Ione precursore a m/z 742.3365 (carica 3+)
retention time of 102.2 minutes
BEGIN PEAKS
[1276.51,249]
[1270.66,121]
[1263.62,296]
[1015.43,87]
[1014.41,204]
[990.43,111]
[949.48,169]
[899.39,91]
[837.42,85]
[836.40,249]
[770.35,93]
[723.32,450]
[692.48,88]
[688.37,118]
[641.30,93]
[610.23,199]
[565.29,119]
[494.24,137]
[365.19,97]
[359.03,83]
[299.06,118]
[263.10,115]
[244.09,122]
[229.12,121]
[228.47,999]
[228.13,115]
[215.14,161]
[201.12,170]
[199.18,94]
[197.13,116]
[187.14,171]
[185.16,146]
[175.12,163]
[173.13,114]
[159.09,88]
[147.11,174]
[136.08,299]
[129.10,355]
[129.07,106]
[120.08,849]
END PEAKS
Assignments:
y1: 147.11
y5: 610.23
y6: 723.32
y7: 836.40
y8: 949.48
b2: 228.13
b3: 365.19
b4: 494.24
b5: 641.30
b6: 770.35
b7: 899.39
b8: 1014.41
b10: 1276.51
y1-18: 129.10
y16-18^2: 990.43
internal-DL-28: 201.12
internal-DL: 229.12
internal-DF: 263.10
immonium F: 120.08
Call: NLHEFEEDFDLIIDNCMK 99%
Precursor mass error: +2.7 ppm; Share of listed intensity explained: 52%

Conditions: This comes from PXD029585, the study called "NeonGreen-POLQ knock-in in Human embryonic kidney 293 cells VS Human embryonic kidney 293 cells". The sample analysed here came from Homo sapiens. Conditions of this sample: strain: HEK-293T; material: nuclear extract; extract: mNeonGreen-Trap immunoprecipitation. Proteins were subjected to digestion with trypsin. MS/MS on Orbitrap Exploris 480, fragmentation by HCD.